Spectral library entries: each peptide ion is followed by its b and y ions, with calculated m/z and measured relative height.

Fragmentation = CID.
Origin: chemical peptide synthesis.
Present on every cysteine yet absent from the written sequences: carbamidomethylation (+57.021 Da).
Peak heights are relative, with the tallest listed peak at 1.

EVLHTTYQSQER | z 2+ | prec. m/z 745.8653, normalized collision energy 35
* 229.118 -> 0.01 "b(2)"
* 304.162 -> 0.02 "y(2)"
* 342.202 -> 0.01 "b(3)"
* 432.220 -> 0.03 "y(3)"
* 479.261 -> 0.17 "b(4)"
* 519.252 -> 0.19 "y(4)"
* 575.268 -> 0.67 "y(9)++"
* 580.309 -> 0.14 "b(5)"
* 631.810 -> 0.41 "y(10)++"
* 647.311 -> 0.18 "y(5)"
* 681.357 -> 0.12 "b(6)"
* 810.374 -> 0.31 "y(6)"
* 844.420 -> 0.05 "b(7)"
* 911.422 -> 0.59 "y(7)"
* 972.479 -> 0.08 "b(8)"
* 1012.469 -> 1.00 "y(8)"
* 1059.510 -> 0.01 "b(9)"
* 1149.528 -> 0.19 "y(9)"
* 1187.569 -> 0.02 "b(10)"
* 1262.612 -> 0.04 "y(10)"
* 1316.612 -> 0.05 "b(11)"

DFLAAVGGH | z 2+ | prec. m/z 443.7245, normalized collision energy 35
* 156.077 -> 0.10 "y(1)"
* 213.098 -> 0.07 "y(2)"
* 263.103 -> 0.65 "b(2)"
* 270.120 -> 0.53 "y(3)"
* 312.677 -> 0.09 "y(7)++"
* 369.188 -> 0.39 "y(4)"
* 376.187 -> 0.80 "b(3)"
* 386.211 -> 0.02 "y(8)++"
* 511.262 -> 1.00 "y(6)"
* 518.261 -> 0.35 "b(5)"
* 617.329 -> 0.37 "b(6)"
* 624.346 -> 0.96 "y(7)"
* 674.351 -> 0.05 "b(7)"

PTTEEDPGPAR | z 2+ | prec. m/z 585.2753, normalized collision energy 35
* 199.108 -> 0.02 "b(2)"
* 343.209 -> 0.02 "y(3)"
* 400.230 -> 0.02 "y(4)"
* 429.198 -> 0.04 "b(4)"
* 486.225 -> 0.02 "y(9)++"
* 497.283 -> 1.00 "y(5)"
* 536.749 -> 0.03 "y(10)++"
* 558.241 -> 0.09 "b(5)"
* 612.310 -> 0.06 "y(6)"
* 673.268 -> 0.67 "b(6)"
* 741.353 -> 0.08 "y(7)"
* 870.395 -> 0.06 "y(8)"
* 971.443 -> 0.17 "y(9)"
* 995.432 -> 0.01 "b(10)"
* 1072.491 -> 0.03 "y(10)"

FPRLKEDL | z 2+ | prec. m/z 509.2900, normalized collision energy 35
* 245.128 -> 0.04 "b(2)"
* 247.129 -> 0.06 "y(2)"
* 321.708 -> 0.04 "b(5)++"
* 376.171 -> 0.01 "y(3)"
* 386.229 -> 0.15 "b(6)++"
* 387.229 -> 0.03 "y(6)++"
* 401.230 -> 0.04 "b(3)"
* 435.756 -> 0.22 "y(7)++"
* 443.743 -> 1.00 "b(7)++"
* 514.314 -> 0.02 "b(4)"
* 617.350 -> 0.02 "y(5)"
* 642.409 -> 0.24 "b(5)"
* 771.451 -> 0.13 "b(6)"
* 773.452 -> 0.05 "y(6)"
* 870.504 -> 0.04 "y(7)"
* 886.478 -> 0.03 "b(7)"

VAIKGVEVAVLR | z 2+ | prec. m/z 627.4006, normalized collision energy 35
* 284.197 -> 0.03 "b(3)"
* 288.203 -> 0.02 "y(2)"
* 387.271 -> 0.03 "y(3)"
* 398.750 -> 0.01 "b(8)++"
* 412.292 -> 0.03 "b(4)"
* 458.309 -> 0.06 "y(4)"
* 469.313 -> 0.03 "b(5)"
* 485.806 -> 0.34 "y(9)++"
* 540.345 -> 0.02 "b(11)++"
* 542.348 -> 0.26 "y(10)++"
* 557.377 -> 0.09 "y(5)"
* 568.382 -> 0.06 "b(6)"
* 577.866 -> 0.11 "y(11)++"
* 686.420 -> 0.16 "y(6)"
* 697.424 -> 0.04 "b(7)"
* 785.488 -> 0.11 "y(7)"
* 796.493 -> 0.03 "b(8)"
* 842.509 -> 1.00 "y(8)"
* 867.530 -> 0.02 "b(9)"
* 966.598 -> 0.02 "b(10)"
* 970.604 -> 0.16 "y(9)"
* 1079.682 -> 0.02 "b(11)"
* 1083.688 -> 0.02 "y(10)"

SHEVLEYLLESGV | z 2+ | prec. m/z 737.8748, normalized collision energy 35
* 225.098 -> 0.01 "b(2)"
* 262.140 -> 0.21 "y(3)"
* 354.141 -> 0.04 "b(3)"
* 391.182 -> 0.24 "y(4)"
* 429.703 -> 0.01 "b(7)++"
* 453.209 -> 0.10 "b(4)"
* 486.245 -> 0.16 "b(8)++"
* 504.266 -> 0.39 "y(5)"
* 542.787 -> 0.25 "b(9)++"
* 566.293 -> 0.22 "b(5)"
* 607.309 -> 0.64 "b(10)++"
* 617.350 -> 0.33 "y(6)"
* 650.825 -> 0.78 "b(11)++"
* 679.335 -> 0.50 "b(12)++"
* 694.359 -> 0.02 "y(12)++"
* 695.336 -> 0.56 "b(6)"
* 780.414 -> 0.40 "y(7)"
* 858.399 -> 0.50 "b(7)"
* 909.456 -> 0.17 "y(8)"
* 971.483 -> 1.00 "b(8)"
* 1022.540 -> 0.10 "y(9)"
* 1084.567 -> 0.99 "b(9)"
* 1213.610 -> 0.91 "b(10)"
* 1300.642 -> 0.07 "b(11)"
* 1357.663 -> 0.02 "b(12)"

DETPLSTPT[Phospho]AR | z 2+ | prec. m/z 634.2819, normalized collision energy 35
* 245.077 -> 0.15 "b(2)"
* 246.156 -> 0.02 "y(2)"
* 346.124 -> 0.23 "b(3)"
* 356.655 -> 0.05 "y(6)++"
* 413.197 -> 0.02 "y(7)++"
* 443.177 -> 0.02 "b(4)"
* 461.723 -> 0.90 "y(8)++"
* 512.247 -> 0.36 "y(9)++"
* 524.223 -> 0.02 "y(4)"
* 556.261 -> 0.10 "b(5)"
* 576.768 -> 0.21 "y(10)++"
* 625.271 -> 1.00 "y(5)"
* 643.293 -> 0.02 "b(6)"
* 712.303 -> 0.17 "y(6)"
* 825.387 -> 0.03 "y(7)"
* 922.439 -> 0.73 "y(8)"
* 1022.408 -> 0.02 "b(9)"
* 1023.487 -> 0.09 "y(9)"
* 1093.445 -> 0.02 "b(10)"

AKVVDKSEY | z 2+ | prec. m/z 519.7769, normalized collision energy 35
* 182.081 -> 0.06 "y(1)"
* 200.139 -> 0.33 "b(2)"
* 299.208 -> 0.19 "b(3)"
* 370.677 -> 0.02 "y(6)++"
* 398.156 -> 0.15 "y(3)"
* 420.211 -> 0.08 "y(7)++"
* 429.240 -> 0.24 "b(8)++"
* 484.258 -> 0.16 "y(8)++"
* 513.303 -> 0.11 "b(5)"
* 526.251 -> 0.08 "y(4)"
* 641.398 -> 0.34 "b(6)"
* 728.430 -> 0.03 "b(7)"
* 740.346 -> 0.66 "y(6)"
* 839.415 -> 1.00 "y(7)"
* 857.473 -> 0.13 "b(8)"

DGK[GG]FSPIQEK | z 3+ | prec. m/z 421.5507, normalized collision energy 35
* 147.113 -> 0.03 "y(1)"
* 173.056 -> 0.05 "b(2)"
* 202.611 -> 0.01 "y(3)++"
* 259.153 -> 0.03 "y(4)++"
* 276.155 -> 0.03 "y(2)"
* 281.635 -> 0.05 "b(4)++"
* 307.679 -> 1.00 "y(5)++"
* 325.151 -> 0.41 "b(5)++"
* 351.195 -> 0.18 "y(6)++"
* 373.677 -> 0.09 "b(6)++"
* 404.214 -> 0.22 "y(3)"
* 415.194 -> 0.19 "b(3)"
* 430.219 -> 0.02 "b(7)++"
* 494.248 -> 0.04 "b(8)++"
* 517.298 -> 0.16 "y(4)"
* 545.798 -> 0.05 "y(8)++"
* 558.770 -> 0.05 "b(9)++"
* 562.262 -> 0.06 "b(4)"
* 574.309 -> 0.21 "y(9)++"
* 614.351 -> 0.70 "y(5)"
* 649.294 -> 0.24 "b(5)"
* 701.383 -> 0.05 "y(6)"